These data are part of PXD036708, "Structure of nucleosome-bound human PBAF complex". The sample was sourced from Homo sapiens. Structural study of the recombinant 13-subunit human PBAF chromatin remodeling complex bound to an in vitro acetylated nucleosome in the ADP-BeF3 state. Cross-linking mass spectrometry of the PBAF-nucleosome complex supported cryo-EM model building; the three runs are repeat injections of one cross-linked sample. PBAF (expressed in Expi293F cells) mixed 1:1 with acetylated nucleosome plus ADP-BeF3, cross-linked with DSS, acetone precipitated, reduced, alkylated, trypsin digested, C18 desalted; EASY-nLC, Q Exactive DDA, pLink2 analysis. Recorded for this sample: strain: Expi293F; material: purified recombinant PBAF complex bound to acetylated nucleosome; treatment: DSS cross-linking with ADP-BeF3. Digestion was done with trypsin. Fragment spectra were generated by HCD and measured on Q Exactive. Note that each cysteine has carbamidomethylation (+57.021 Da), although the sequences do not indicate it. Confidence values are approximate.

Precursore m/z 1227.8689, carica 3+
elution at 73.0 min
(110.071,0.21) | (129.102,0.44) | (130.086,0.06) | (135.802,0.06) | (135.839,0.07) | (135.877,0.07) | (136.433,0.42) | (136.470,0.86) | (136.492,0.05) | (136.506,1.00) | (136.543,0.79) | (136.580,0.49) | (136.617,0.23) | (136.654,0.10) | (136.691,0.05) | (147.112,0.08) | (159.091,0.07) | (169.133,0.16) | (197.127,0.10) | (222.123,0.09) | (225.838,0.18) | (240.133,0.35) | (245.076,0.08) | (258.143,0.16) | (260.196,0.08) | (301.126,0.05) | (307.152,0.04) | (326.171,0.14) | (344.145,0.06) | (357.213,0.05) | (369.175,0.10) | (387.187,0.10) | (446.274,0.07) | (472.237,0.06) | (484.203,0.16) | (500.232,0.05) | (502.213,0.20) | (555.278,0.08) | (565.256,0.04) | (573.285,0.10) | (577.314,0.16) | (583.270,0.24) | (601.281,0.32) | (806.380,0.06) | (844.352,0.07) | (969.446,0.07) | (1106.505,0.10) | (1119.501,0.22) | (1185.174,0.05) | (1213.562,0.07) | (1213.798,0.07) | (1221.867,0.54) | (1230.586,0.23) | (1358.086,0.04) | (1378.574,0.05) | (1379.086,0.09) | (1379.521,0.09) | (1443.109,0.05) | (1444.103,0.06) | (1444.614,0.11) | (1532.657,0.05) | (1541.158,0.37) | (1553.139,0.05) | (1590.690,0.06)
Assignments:
* 147.112 = y(1) +K
* 260.196 = y(2) +L
* 446.274 = y(3) +W
* 577.314 = y(4) +M
* 806.380 = y(6) +ND
* 969.446 = y(7) +Y
* 1106.505 = y(8) +H
* 1119.501 = y(17)++
* 1378.574 = y(22)++
* 1443.109 = y(23)++ +E
* 1541.158 = y(25)++ +PV
* 1590.690 = y(26)++ +V
* 258.143 = b(2) +EK
* 387.187 = b(3) +E
* 502.213 = b(4) +D
* 601.281 = b(5) +V
* 1444.614 = b(13)
* 1553.139 = b(26)++
* 129.102 = y(1)-H2O
* 130.086 = y(1)-NH3
* 1532.657 = y(25)-NH3++
* 240.133 = b(2)-H2O
* 369.175 = b(3)-H2O
* 484.203 = b(4)-H2O
* 583.270 = b(5)-H2O
* 573.285 = a(5)
* 1221.867 = parent-H2O+++
* 326.171 = int. PVE
* 344.145 = int. EDV
* 472.237 = int. KEDV
* 110.071 = imm(H)
* 159.091 = imm(W)
* 1379.086 = y(22)++ M+1
What it could be:
1) EKEDVPVEMSNGEPGCHYFEQLHYNDMWLK, very likely, 90%
PTMs: only the fixed ones
Share of listed intensity explained: 46%
Bonds covered: 14 of 29
Measured neutral mass: 3680.585 Da